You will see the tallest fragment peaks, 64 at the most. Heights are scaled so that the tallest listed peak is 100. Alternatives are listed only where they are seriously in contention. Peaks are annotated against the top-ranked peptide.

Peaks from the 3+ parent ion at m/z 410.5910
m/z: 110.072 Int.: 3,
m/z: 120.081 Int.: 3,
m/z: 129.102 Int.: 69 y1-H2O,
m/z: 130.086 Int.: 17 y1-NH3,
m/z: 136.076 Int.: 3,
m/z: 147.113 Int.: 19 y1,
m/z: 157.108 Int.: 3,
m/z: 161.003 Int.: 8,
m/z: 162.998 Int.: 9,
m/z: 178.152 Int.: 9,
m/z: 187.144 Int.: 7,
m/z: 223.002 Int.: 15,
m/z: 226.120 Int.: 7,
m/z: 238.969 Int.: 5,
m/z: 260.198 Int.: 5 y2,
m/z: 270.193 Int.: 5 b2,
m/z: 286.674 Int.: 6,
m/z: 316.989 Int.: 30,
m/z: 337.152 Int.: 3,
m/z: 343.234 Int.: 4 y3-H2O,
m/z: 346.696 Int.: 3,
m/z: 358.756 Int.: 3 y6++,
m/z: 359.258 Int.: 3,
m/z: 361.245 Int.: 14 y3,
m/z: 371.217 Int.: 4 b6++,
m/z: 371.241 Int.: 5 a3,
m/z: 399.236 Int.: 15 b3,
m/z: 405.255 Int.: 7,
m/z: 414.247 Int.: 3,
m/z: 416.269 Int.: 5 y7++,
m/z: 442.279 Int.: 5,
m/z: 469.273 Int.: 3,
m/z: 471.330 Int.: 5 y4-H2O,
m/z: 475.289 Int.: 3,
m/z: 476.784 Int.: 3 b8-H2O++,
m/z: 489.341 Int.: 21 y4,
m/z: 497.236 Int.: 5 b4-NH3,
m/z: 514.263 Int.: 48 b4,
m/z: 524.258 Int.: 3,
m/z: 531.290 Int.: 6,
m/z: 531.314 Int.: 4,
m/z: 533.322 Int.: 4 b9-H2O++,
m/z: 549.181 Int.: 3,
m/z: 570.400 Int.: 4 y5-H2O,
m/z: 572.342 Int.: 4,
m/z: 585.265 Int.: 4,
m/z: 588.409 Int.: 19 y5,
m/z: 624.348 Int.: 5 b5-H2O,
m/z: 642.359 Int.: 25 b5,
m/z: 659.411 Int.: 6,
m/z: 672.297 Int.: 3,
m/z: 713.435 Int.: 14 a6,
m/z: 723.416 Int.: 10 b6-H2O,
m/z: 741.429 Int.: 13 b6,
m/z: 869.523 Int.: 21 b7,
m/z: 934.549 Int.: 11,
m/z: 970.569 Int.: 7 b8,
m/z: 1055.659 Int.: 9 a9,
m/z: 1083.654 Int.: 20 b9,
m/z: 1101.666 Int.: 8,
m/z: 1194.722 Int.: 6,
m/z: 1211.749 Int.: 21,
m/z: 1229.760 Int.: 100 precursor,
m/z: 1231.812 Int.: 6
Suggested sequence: RLEDKVKTLK - 99%
Elemental formula: C54H100N16O16
Intensity explained: 69%
Backbone bonds with an ion: 8 of 9
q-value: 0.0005
Taxon: Homo sapiens
Measured neutral mass: 1228.751 Da
Order not fixed by the main ion series: R1-L2

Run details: The sample comes from Homo sapiens. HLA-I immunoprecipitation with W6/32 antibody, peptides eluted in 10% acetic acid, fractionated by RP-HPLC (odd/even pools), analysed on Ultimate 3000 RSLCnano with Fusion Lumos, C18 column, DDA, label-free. Experimental condition: strain: ECN90 beta-cell line; material: pancreatic beta cells; treatment: interferon-alpha; fraction: even HPLC fractions pool. Protease digestion: not performed.